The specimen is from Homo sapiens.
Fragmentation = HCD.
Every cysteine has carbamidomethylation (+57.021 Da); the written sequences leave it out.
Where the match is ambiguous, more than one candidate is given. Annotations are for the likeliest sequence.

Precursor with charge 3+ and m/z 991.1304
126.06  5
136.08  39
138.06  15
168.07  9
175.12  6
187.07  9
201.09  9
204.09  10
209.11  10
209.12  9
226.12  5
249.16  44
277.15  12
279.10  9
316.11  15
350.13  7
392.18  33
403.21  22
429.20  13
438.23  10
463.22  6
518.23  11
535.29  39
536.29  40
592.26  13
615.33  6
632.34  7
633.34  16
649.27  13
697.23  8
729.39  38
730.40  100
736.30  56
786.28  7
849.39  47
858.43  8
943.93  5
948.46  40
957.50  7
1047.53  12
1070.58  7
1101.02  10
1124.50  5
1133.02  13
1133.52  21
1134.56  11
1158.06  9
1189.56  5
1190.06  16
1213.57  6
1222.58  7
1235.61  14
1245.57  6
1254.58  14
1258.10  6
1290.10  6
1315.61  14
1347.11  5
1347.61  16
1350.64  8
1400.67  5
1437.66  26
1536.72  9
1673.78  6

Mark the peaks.
175.12 = y1, 403.21 = y3, 518.23 = y4, 649.27 = y5, 736.30 = y6, 849.39 = y7, 948.46 = y8, 1047.53 = y9, 1134.56 = y10, 1235.61 = y11, 1350.64 = y12, 1437.66 = y13, 1536.72 = y14, 1673.78 = y15, 316.11 = int DAE, 429.20 = int DAEL

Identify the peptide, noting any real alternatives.
1) FFDAELSQMQTHVSDTSVVLSMDNNR	confident